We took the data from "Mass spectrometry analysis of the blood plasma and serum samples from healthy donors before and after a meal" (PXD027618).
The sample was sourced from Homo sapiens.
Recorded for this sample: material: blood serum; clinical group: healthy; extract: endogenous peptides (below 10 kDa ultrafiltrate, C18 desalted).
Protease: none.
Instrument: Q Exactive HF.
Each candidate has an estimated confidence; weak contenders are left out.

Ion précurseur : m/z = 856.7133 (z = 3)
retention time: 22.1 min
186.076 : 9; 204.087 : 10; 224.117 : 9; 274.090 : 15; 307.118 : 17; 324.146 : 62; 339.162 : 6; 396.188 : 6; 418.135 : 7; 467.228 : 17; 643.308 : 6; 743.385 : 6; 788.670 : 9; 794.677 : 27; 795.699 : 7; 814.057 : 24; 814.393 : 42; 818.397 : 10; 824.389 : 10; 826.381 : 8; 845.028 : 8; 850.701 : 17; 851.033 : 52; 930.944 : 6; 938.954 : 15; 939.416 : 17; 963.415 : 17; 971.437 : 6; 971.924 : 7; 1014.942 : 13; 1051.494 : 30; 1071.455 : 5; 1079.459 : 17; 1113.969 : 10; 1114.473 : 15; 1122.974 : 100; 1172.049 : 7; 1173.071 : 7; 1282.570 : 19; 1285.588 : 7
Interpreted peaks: 1282.57 is y13 | 971.44 is y19^2+ | 1014.94 is y20^2+ +S | 324.15 is b2 +WH | 1114.47 is y22-NH3^2+ | 850.70 is prec-H2O^3+ | 851.03 is prec-NH3^3+
Proposed sequence: WHSESGSFRPDSPGSGNARPNNPD [60%]; none of these [40%]